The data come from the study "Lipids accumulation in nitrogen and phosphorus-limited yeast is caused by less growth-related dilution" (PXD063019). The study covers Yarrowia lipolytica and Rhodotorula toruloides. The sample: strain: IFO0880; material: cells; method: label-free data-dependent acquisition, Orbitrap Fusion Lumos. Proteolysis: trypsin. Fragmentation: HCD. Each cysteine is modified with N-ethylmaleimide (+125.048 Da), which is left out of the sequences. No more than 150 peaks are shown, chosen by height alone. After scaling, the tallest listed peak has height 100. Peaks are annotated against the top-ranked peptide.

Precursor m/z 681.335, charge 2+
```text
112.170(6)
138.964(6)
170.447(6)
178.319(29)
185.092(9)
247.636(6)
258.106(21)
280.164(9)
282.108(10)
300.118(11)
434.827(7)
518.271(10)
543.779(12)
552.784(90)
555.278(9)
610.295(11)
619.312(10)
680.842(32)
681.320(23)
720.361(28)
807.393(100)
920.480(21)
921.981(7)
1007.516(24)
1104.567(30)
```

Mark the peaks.
518.27 -> y6; 619.31 -> y7; 720.36 -> y8; 807.39 -> y9; 920.48 -> y10; 1007.52 -> y11; 1104.57 -> y12; 552.78 -> y12^2; 610.30 -> y13^2; 258.11 -> b3; 555.28 -> b6; 543.78 -> y12-H2O^2; 185.09 -> PS internal; 282.11 -> DPS-H2O internal; 300.12 -> DPS internal

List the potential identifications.
1. AADPSISTTTGGAGR (99%)